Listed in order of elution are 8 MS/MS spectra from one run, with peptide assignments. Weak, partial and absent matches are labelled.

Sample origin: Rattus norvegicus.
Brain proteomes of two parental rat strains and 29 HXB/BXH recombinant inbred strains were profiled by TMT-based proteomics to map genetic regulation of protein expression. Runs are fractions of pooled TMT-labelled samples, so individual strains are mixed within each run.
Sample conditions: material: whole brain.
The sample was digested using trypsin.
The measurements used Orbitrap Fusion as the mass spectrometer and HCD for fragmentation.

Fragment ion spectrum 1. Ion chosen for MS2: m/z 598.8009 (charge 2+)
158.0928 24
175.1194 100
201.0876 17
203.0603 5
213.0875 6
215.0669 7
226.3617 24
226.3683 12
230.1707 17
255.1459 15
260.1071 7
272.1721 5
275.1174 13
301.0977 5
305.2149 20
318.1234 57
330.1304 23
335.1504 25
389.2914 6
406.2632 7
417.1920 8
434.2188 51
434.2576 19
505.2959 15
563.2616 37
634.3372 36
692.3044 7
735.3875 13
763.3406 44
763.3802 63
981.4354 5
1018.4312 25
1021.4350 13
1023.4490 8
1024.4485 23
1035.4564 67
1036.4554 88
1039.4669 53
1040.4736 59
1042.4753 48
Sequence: [TMTpro]-EAEEVC[Carbamidomethyl]R - fairly high, 95%
Modified residues: a TMTpro tag on the N-terminus and carbamidomethylation on C6; Matched intensity: 53%; From protein: Formin 2 (Fmn2, A0A8I6AUE2); Stretches of unproven order: none
Fragment annotation:
* 175.1194 = y1
* 763.3802 = b4
* 318.1234 = y2-NH3
* 434.2188 = y3
* 763.3406 = y6
* 563.2616 = y4
* 634.3372 = b3
* 335.1504 = y2
* 158.0928 = y1-NH3
* 330.1304 = internal-AEE
* 305.2149 = cleaved tag
* 434.2576 = b1
* 201.0876 = internal-AE
* 505.2959 = b2
* 735.3875 = a4
* 417.1920 = y3-NH3
* 692.3044 = y5
* 406.2632 = a1
* 260.1071 = internal-VC[Carbamidomethyl]

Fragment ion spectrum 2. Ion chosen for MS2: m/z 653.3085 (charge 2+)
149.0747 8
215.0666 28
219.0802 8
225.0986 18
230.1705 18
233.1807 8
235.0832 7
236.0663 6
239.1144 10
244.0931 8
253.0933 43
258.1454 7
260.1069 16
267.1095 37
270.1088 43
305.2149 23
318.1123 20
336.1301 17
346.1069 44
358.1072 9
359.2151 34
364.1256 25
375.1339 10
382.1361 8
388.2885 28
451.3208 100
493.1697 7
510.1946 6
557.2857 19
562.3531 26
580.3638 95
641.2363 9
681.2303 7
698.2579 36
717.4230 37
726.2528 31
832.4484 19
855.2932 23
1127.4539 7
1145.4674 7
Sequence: [Acetyl]-GDMQDHEK[TMTpro] - high, 99%
Modified residues: acetylation on the N-terminus and a TMTpro tag on K8; Matched intensity: 73%; From protein: Band 3 anion transport protein (Slc4a1, P23562); Stretches of unproven order: G1-D2
Fragment annotation:
* 451.3208 = y1
* 580.3638 = y2
* 346.1069 = b3
* 253.0933 = internal-DH
* 717.4230 = y3
* 267.1095 = internal-HE
* 698.2579 = a6
* 726.2528 = b6
* 215.0666 = b2
* 562.3531 = y2-H2O
* 364.1256 = internal-DHE-H2O
* 855.2932 = b7
* 305.2149 = cleaved tag
* 318.1123 = a3
* 832.4484 = y4
* 225.0986 = internal-DH-CO
* 260.1069 = internal-MQ
* 239.1144 = internal-HE-CO
* 375.1339 = internal-DMQ
* 382.1361 = internal-DHE
* 244.0931 = internal-QD
* 510.1946 = internal-QDHE

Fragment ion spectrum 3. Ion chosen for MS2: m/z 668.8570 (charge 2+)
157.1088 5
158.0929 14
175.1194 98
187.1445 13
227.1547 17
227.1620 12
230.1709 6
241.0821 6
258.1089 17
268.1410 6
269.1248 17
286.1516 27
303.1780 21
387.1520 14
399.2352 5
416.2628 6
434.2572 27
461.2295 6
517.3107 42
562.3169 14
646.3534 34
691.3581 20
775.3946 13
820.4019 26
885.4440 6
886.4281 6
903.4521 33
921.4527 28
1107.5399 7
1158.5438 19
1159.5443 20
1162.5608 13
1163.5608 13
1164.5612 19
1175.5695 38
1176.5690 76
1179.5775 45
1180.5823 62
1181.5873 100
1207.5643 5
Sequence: [TMTpro]-EQEETIQR - high, 99%
Modified residues: a TMTpro tag on the N-terminus; Matched intensity: 48%; From protein: Syntaxin-5 (Stx5, Q08851); Stretches of unproven order: none
Fragment annotation:
* 175.1194 = y1
* 517.3107 = y4
* 646.3534 = y5
* 903.4521 = y7
* 921.4527 = b5
* 286.1516 = y2-NH3
* 434.2572 = b1
* 820.4019 = b4
* 303.1780 = y2
* 691.3581 = b3
* 258.1089 = internal-QE
* 562.3169 = b2
* 387.1520 = internal-QEE
* 158.0929 = y1-NH3
* 775.3946 = y6
* 416.2628 = y3
* 885.4440 = y7-H2O
* 886.4281 = y7-NH3
* 157.1088 = y1-H2O
* 399.2352 = y3-NH3

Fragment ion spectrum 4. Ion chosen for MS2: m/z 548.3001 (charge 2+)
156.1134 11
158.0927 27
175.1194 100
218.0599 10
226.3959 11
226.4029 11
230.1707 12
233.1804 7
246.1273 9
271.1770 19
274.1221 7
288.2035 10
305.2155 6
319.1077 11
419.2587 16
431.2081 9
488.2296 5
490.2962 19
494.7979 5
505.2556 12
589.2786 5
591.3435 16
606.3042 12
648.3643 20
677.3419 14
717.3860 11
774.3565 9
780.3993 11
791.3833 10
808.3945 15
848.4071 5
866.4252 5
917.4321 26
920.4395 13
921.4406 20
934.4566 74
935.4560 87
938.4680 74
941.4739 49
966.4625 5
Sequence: [TMTpro]-NATGC[Carbamidomethyl]LR - high, 99%
Modified residues: a TMTpro tag on the N-terminus and carbamidomethylation on C5; Matched intensity: 41%; Stretches of unproven order: none
Fragment annotation:
* 175.1194 = y1
* 158.0927 = y1-NH3
* 648.3643 = b4
* 271.1770 = y2-NH3
* 490.2962 = b2
* 419.2587 = b1
* 591.3435 = b3
* 808.3945 = b5
* 677.3419 = y6
* 606.3042 = y5
* 505.2556 = y4
* 319.1077 = internal-TGC[Carbamidomethyl]
* 780.3993 = a5
* 288.2035 = y2
* 431.2081 = y3-NH3
* 305.2155 = cleaved tag
* 589.2786 = y5-NH3
* 488.2296 = y4-NH3

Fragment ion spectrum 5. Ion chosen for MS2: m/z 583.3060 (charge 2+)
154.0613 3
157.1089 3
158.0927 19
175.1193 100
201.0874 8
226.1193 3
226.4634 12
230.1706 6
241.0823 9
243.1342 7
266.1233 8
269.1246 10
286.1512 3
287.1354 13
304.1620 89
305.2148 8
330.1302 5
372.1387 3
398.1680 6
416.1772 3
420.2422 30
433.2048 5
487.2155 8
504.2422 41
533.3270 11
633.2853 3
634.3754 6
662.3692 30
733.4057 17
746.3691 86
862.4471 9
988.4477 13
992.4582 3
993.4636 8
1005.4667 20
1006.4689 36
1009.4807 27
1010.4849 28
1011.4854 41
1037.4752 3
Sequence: [TMTpro]-DIEAEER - fairly high, 95%
Modified residues: a TMTpro tag on the N-terminus; Matched intensity: 68%; From protein: Pro-thyrotropin-releasing hormone (Trh, P01150); Stretches of unproven order: none
Fragment annotation:
* 175.1193 = y1
* 304.1620 = y2
* 746.3691 = y6
* 504.2422 = y4
* 420.2422 = b1
* 662.3692 = b3
* 158.0927 = y1-NH3
* 733.4057 = b4
* 287.1354 = y2-NH3
* 533.3270 = b2
* 862.4471 = b5
* 201.0874 = internal-EA
* 487.2155 = y4-NH3
* 305.2148 = cleaved tag
* 243.1342 = internal-IE
* 634.3754 = a3
* 330.1302 = internal-EAE
* 433.2048 = y3
* 157.1089 = y1-H2O
* 633.2853 = y5
* 286.1512 = y2-H2O
* 416.1772 = y3-NH3

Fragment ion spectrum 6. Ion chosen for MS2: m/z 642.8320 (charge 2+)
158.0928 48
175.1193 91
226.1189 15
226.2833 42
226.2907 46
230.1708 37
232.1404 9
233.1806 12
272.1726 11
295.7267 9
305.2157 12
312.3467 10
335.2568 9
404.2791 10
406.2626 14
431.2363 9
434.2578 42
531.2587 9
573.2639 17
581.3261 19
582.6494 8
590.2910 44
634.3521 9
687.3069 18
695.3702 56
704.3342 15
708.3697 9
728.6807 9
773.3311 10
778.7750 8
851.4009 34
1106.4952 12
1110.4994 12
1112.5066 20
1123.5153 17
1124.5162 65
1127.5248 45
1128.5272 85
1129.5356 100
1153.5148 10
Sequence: [TMTpro]-EFNPSSSGR - medium, 80%
Fragment annotation:
* 175.1193 = y1
* 695.3702 = b3
* 158.0928 = y1-NH3
* 590.2910 = y6
* 434.2578 = b1
* 851.4009 = y8
* 581.3261 = b2
* 687.3069 = y7-NH3
* 573.2639 = y6-NH3
* 704.3342 = y7
* 406.2626 = a1
* 305.2157 = cleaved tag
* 232.1404 = y2

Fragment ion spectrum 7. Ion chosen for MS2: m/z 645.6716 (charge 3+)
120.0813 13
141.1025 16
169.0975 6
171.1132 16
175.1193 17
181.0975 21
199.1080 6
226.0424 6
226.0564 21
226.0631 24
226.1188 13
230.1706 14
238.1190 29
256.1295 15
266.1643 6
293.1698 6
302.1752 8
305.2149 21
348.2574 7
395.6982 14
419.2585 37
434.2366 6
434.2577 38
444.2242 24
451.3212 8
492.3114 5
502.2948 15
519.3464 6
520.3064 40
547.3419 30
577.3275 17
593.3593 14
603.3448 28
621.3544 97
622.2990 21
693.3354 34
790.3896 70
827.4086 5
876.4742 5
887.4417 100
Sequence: [TMTpro]-NTTPTGATPPAGMASTR - high, 99%
Modified residues: a TMTpro tag on the N-terminus; Matched intensity: 76%; From protein: Microtubule-associated protein 4 (Map4, Q5M7W5); Stretches of unproven order: P4-G6, A7-T8, G12-M13, A14-T16
Fragment annotation:
* 887.4417 = y9
* 621.3544 = b3
* 790.3896 = y8
* 520.3064 = b2
* 419.2585 = b1
* 693.3354 = y7
* 238.1190 = internal-PTG-H2O
* 603.3448 = b3-H2O
* 444.2242 = y9 2+
* 622.2990 = y6
* 181.0975 = internal-TP-H2O
* 305.2149 = cleaved tag
* 175.1193 = y1
* 141.1025 = internal-PA-CO
* 171.1132 = internal-TP-CO
* 502.2948 = b2-H2O
* 256.1295 = internal-PTG
* 593.3593 = a3
* 395.6982 = y8 2+
* 226.1188 = internal-PAG
* 169.0975 = internal-PA
* 434.2366 = y4
* 199.1080 = internal-TP
* 876.4742 = b6
* 492.3114 = a2

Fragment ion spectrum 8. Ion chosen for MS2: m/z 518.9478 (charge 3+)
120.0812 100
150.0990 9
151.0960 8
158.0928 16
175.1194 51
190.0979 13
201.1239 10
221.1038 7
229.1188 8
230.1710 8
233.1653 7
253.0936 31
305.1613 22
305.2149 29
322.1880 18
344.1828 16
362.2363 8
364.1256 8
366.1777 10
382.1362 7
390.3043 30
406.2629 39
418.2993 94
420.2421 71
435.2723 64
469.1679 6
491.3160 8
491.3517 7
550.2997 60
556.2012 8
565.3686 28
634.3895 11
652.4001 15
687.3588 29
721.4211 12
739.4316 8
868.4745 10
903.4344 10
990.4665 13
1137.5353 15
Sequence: [TMTpro]-IFSSEHDIFR - high, 99%
Modified residues: a TMTpro tag on the N-terminus; Matched intensity: 79%; From protein: Long-chain specific acyl-CoA dehydrogenase, mitochondrial (Acadl, P15650); Stretches of unproven order: none
Fragment annotation:
* 120.0812 = immonium F
* 418.2993 = b1
* 435.2723 = y3
* 550.2997 = y4
* 175.1194 = y1
* 253.0936 = internal-HD
* 390.3043 = a1
* 687.3588 = y5
* 305.2149 = cleaved tag
* 565.3686 = b2
* 305.1613 = y2-NH3
* 322.1880 = y2
* 344.1828 = y5 2+
* 158.0928 = y1-NH3
* 652.4001 = b3
* 1137.5353 = y9
* 990.4665 = y8
* 721.4211 = b4-H2O
* 634.3895 = b3-H2O
* 201.1239 = internal-DI-CO
* 868.4745 = b5
* 903.4344 = y7
* 366.1777 = internal-HDI
* 229.1188 = internal-DI
* 364.1256 = internal-EHD-H2O
* 739.4316 = b4
* 382.1362 = internal-EHD
* 469.1679 = internal-SEHD